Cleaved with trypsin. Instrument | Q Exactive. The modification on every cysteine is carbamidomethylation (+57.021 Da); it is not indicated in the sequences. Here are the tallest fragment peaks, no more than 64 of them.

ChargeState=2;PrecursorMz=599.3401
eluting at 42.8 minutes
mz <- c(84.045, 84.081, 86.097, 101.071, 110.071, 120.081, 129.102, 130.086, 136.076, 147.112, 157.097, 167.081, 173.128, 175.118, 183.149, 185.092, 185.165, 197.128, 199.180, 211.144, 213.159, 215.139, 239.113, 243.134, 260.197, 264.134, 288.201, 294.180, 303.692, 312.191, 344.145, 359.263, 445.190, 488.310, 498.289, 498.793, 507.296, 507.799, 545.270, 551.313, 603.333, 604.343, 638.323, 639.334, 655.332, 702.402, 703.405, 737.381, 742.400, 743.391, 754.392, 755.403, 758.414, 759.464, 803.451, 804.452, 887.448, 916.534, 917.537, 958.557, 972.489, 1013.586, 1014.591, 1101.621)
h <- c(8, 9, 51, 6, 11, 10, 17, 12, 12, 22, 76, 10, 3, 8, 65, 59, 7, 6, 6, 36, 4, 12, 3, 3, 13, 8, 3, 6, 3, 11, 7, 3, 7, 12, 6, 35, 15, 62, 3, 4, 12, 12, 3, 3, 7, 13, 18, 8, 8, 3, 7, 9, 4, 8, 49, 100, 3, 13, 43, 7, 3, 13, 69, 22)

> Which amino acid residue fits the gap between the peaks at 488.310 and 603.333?
Here the gap is 115.023, a match for aspartate (D) with its residue mass of 115.027.

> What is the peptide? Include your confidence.
PSPLTVDEVLK
Reliability: very high
Also possible: none in contention

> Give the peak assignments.
84.045 imm(E-H2O), 84.081 imm(K-NH3), 86.097 imm(L/I), 129.102 y1-H2O, 130.086 y1-NH3, 147.112 y1, 157.097 a2, 167.081 b2-H2O, 185.092 b2, 260.197 y2, 264.134 b3-H2O, 294.180 int PLT-H2O, 312.191 int PLT, 344.145 int VDE, 359.263 y3, 445.190 int TVDE, 488.310 y4, 498.289 y9-H2O^2, 507.296 y9^2, 603.333 y5, 655.332 int PLTVDE, 702.402 y6, 803.451 y7, 916.534 y8, 1013.586 y9

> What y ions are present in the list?
y1, y2, y3, y4, y5, y6, y7, y8 and y9.

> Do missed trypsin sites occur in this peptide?
No missed sites.

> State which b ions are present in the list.
b2.

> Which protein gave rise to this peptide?
Transcription termination/antitermination protein NusG (nusG, A0A9R0NR66), residues 190 to 200.